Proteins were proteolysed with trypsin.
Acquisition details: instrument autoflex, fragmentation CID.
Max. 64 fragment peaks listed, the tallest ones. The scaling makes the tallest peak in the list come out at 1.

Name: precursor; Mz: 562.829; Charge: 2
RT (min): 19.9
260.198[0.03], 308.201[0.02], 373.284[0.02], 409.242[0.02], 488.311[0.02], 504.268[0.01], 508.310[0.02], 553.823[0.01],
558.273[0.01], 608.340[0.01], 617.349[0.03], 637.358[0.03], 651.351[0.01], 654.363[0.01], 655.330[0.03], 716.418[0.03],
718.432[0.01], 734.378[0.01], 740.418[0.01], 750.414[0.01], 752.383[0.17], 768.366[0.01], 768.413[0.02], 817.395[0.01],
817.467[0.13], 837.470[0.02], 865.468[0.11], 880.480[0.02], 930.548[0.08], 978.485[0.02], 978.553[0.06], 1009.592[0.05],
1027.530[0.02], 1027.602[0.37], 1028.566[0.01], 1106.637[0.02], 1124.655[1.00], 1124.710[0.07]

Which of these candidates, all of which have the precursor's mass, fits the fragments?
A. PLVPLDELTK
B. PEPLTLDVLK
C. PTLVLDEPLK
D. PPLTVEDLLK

D fits best.

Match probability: 99%
Fragment matches: 1124.655 -> precursor; 1027.602 -> y9; 752.383 -> b7; 817.467 -> y7; 865.468 -> b8; 930.548 -> y8; 978.553 -> b9; 1009.592 -> y9-H2O; 655.330 -> internal-PLTVED; 617.349 -> y5; 716.418 -> y6; 637.358 -> b6; 260.198 -> y2; 508.310 -> b5; 373.284 -> y3; 837.470 -> a8; 488.311 -> y4; 409.242 -> b4; 308.201 -> b3; 734.378 -> b7-H2O; 553.823 -> precursor-H2O^2